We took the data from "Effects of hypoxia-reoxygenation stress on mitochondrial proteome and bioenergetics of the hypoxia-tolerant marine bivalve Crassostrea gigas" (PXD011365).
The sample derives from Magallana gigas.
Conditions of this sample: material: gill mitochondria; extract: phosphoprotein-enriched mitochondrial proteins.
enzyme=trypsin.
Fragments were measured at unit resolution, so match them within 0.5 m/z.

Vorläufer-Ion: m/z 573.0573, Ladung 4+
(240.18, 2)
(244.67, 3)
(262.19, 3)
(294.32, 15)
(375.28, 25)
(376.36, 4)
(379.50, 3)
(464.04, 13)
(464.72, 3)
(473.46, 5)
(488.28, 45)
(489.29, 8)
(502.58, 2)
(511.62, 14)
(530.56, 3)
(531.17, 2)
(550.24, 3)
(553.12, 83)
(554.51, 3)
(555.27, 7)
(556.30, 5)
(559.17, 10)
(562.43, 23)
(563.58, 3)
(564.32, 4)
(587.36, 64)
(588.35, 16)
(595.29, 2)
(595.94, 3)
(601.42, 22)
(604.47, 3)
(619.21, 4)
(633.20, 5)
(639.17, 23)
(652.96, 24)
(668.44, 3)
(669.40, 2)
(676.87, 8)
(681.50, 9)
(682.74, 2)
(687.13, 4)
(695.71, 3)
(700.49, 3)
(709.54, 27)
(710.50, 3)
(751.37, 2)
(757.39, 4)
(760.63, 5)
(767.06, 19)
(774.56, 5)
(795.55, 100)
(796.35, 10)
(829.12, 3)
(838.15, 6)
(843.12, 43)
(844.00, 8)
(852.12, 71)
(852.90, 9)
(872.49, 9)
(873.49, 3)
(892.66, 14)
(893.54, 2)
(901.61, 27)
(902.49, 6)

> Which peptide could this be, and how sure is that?
DFIDHLTHIDPIDGIVLIDK
Chance of being right: 99%

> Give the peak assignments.
y2 262.19; y3 375.28; y4 488.28; y5 587.36; y5^2+ 294.32; y6 700.49; y7 757.39; y8 872.49; b10^2+ 604.47; b11^2+ 652.96; b12^2+ 709.54; b13^2+ 767.06; b14^2+ 795.55; b15^2+ 852.12; b16^2+ 901.61; b16^3+ 601.42; b15-H2O^2+ 843.12; b16-H2O^2+ 892.66; b17^3+ or y17^3+ 639.17; y4 isotope 489.29; y5 isotope 588.35; y8 isotope 873.49

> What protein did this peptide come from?
Beta-arrestin-1 (CGI_10017761, K1QR59), residues 31 to 50 (other genes whose proteins hold it: 2).

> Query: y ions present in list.
y2, y3, y4, y5, y6, y7 and y8.